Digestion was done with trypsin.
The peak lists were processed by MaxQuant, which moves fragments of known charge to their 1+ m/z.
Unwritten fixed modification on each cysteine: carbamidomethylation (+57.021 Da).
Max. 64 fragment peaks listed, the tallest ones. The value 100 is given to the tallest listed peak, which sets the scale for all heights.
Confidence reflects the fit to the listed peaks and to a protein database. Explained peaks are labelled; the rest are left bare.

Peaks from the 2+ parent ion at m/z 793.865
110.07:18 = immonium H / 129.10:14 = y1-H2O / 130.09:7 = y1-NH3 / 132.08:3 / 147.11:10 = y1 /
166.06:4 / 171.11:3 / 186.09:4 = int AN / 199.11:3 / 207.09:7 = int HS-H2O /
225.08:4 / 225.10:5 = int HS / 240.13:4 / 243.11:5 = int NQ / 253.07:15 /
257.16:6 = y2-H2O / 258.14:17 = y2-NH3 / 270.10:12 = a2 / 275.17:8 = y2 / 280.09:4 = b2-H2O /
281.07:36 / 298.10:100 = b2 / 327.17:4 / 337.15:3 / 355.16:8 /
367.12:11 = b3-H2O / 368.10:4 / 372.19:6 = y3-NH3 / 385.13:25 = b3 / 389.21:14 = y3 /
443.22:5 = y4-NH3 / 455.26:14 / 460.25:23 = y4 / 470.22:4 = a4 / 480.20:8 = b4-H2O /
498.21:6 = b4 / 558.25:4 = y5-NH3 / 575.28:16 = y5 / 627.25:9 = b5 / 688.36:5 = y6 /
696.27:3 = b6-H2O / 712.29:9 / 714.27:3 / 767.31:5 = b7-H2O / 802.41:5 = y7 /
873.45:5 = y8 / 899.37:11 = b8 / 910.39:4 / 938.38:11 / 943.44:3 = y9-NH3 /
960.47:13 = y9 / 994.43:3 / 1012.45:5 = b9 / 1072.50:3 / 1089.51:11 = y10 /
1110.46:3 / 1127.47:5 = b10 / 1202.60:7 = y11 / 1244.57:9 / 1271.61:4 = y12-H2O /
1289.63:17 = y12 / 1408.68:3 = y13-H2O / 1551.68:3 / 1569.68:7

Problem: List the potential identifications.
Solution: CHSLESANIDANQK
Confidence: almost certain, 99%

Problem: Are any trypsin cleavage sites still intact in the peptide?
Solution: None.

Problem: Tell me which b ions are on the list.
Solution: b2, b3, b4, b5, b8, b9 and b10.

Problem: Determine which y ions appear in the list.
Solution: y1, y2, y3, y4, y5, y6, y7, y8, y9, y10, y11 and y12.

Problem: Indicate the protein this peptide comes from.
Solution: Kinesin-like protein (LOC118266680, A0A9R0EI14, Spodoptera frugiperda), residues 615 to 628; it is shared, with other genes numbering 2.